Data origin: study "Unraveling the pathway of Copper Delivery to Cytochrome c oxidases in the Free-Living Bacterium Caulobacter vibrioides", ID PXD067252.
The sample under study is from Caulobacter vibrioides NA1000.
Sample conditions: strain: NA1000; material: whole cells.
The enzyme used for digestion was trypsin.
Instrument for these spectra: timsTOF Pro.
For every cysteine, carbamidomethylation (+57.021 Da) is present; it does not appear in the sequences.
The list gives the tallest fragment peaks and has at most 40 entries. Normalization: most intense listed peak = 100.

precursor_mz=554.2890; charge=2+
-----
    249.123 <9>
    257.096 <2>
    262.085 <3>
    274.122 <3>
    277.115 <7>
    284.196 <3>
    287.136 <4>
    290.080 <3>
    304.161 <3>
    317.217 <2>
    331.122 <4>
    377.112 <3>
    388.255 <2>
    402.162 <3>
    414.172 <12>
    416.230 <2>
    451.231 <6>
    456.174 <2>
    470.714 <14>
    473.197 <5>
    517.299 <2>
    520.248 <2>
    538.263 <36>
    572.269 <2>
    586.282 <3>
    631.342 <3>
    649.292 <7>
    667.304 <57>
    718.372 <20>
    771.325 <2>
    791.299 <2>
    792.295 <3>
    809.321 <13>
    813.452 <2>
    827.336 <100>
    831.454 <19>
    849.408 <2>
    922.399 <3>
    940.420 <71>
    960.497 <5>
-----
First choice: FEISNEAAVK
Conf.: 0.99
Monoisotopic mass: 1106.5608 Da | Error: +2.4 ppm
Labelled peaks:
mz,ion
249.123,a2+
277.115,b2+
317.217,y3+
388.255,y4+
416.230,y8++
517.299,y5+
631.342,y6+
718.372,y7+
813.452,y8-H2O+
831.454,y8+
960.497,y9+